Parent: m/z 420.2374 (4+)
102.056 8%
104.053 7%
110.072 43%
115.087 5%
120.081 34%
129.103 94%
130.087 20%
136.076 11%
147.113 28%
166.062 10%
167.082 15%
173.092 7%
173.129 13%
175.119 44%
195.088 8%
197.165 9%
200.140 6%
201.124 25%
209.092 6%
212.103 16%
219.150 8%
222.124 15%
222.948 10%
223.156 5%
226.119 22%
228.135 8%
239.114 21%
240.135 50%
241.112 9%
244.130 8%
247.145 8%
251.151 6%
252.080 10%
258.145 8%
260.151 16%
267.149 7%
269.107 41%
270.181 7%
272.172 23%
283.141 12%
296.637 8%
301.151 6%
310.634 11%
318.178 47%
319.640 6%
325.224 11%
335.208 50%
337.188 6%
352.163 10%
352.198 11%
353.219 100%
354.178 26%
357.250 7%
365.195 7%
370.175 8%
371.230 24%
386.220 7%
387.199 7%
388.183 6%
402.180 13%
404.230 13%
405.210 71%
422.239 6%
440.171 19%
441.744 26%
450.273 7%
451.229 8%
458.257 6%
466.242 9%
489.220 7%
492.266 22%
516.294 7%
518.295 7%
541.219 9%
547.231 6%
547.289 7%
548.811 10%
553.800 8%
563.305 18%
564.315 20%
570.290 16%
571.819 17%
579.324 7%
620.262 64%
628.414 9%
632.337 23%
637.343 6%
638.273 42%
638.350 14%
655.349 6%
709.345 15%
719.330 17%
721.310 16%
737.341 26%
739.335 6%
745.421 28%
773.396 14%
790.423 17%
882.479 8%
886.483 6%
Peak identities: 147.113: y1; 318.178: y3; 405.210: y4; 518.295: y5; 632.337: y6; 745.421: y7; 882.479: y8; 441.744: y8^2+; 492.266: y9^2+; 548.811: y10^2+; 258.145: b2; 371.230: b3; 129.103: y1-H2O; 130.087: y1-NH3; 244.130: y2-NH3; 301.151: y3-NH3; 387.199: y4-H2O; 388.183: y4-NH3; 240.135: b2-H2O; 353.219: b3-H2O; 450.273: b4-H2O; 564.315: b5-H2O; 458.257: b8-H2O^2+; 571.819: b10-H2O^2+; 102.056: a1; 352.198: int(LTH); 365.195: int(HLN); 466.242: int(NLTH); 110.072: imm H
Assignment: EKLPNLTHLNLSGNK
Probability: 0.99
Mods: none; Chemical formula: C73H124N22O23; Monoisotopic mass: 1676.9210 Da; Intensity explained: 42%; Bond coverage: 11 of 14; From protein: Acidic leucine-rich nuclear phosphoprotein 32 family member B (ANP32B, Q92688); Protein positions: 85-99; Measured neutral mass: 1676.920 Da; Order taken from the database: E1-K2, P4-N5, G13-N14

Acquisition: The sample under study is from Homo sapiens. Conditions of this sample: material: kidney tissue; method: LC-MS/MS, Q Exactive HF. Method used for fragmentation: HCD.